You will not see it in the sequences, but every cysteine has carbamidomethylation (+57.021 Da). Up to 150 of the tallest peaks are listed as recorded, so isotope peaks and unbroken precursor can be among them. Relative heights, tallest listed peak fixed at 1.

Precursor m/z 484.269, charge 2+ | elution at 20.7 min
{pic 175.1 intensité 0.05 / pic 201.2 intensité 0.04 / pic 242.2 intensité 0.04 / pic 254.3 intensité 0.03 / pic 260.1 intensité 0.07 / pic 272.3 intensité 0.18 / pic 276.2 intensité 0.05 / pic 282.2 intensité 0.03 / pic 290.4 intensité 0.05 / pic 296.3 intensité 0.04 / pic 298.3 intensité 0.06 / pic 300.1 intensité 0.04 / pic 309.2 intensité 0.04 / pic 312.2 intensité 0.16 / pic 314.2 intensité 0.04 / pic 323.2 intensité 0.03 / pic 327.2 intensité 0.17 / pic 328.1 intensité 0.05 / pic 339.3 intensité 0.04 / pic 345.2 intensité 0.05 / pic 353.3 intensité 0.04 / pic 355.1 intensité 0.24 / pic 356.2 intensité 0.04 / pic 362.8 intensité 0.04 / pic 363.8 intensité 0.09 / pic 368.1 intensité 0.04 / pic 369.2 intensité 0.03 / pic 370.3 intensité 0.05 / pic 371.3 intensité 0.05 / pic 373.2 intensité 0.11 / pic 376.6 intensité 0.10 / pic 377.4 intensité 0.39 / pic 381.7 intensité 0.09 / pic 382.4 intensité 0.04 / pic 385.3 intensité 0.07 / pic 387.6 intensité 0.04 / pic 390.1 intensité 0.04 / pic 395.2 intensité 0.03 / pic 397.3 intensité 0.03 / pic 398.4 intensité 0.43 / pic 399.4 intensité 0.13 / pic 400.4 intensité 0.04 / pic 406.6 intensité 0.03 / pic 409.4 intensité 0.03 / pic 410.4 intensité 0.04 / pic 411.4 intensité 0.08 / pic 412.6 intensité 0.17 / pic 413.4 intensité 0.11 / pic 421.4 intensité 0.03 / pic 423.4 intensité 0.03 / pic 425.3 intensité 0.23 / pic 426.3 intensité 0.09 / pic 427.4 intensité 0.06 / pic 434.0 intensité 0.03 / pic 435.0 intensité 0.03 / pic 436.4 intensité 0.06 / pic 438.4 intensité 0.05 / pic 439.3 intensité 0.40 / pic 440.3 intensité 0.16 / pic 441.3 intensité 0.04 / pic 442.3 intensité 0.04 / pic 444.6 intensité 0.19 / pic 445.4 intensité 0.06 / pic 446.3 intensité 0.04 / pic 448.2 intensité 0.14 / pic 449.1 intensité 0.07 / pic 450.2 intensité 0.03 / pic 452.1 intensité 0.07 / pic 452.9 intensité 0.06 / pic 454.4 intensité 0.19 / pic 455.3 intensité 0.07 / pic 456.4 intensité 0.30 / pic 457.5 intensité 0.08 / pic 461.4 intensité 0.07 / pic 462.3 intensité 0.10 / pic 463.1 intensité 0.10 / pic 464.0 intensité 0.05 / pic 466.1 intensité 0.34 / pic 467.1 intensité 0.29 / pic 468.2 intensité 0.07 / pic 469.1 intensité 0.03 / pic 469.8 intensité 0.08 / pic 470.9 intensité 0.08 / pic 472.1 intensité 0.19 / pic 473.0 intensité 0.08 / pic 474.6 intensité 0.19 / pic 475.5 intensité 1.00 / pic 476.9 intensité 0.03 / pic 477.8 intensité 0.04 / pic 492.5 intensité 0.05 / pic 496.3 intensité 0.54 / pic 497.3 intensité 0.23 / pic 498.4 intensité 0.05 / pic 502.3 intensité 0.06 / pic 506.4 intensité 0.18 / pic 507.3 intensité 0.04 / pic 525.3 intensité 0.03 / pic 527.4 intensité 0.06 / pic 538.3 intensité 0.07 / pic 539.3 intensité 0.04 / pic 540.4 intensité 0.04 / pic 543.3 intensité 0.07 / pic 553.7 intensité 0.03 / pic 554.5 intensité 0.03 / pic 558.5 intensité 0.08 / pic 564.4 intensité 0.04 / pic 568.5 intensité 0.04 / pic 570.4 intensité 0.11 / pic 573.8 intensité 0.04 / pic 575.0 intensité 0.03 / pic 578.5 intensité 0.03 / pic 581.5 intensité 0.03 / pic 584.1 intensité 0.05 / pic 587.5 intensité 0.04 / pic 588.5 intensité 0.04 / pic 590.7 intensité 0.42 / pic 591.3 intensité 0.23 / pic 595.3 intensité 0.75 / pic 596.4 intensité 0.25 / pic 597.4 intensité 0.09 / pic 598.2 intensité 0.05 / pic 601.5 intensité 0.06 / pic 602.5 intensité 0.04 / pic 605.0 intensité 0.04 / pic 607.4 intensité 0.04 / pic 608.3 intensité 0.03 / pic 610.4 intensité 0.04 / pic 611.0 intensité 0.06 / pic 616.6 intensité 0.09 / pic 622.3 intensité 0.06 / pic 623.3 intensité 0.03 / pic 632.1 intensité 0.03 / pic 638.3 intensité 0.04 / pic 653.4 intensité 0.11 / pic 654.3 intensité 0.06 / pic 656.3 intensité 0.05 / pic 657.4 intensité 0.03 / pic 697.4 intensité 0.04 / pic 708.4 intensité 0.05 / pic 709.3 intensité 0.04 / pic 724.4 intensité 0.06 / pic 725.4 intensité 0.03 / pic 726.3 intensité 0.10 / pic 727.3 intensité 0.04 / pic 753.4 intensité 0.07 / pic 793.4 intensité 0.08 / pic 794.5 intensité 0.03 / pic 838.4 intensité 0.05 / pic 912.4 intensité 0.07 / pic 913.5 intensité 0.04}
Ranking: {"GDSIVALHR": "firm, 99%"}
Calculated monoisotopic mass: 966.5247 Da | Share of listed intensity explained: 33% | Backbone bonds with an ion: 7 of 8 | From protein: Pyruvate kinase (CHLRE_12g533550v5, A8IVR6) | Species: Chlamydomonas reinhardtii | Neutral mass: 966.523 Da
Matched peaks:
y1	175.1
y2	312.2
y3	425.3
y4	496.3
y5	595.3
y6	708.4
y7 2+	398.4
b3	260.1
b4	373.2
b5	472.1
b6	543.3
b7	656.3
b8	793.4
b6-H2O	525.3
b4-H2O or y6 2+	355.1
precursor-H2O 2+	475.5
y3 iso1	426.3
b5 iso1	473.0
y4 iso1	497.3
y5 iso1	596.4
b8 iso1	794.5

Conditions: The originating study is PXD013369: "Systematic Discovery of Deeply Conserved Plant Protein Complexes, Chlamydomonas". Organism(s): Chlamydomonas reinhardtii. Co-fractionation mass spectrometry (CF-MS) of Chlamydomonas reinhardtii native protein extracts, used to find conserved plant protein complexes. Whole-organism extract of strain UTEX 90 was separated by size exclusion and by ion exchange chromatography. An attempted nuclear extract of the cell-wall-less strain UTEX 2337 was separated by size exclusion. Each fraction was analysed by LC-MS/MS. Enzyme: trypsin. Fragmentation | CID. Fragment masses are of low resolution, good to about 0.5 m/z.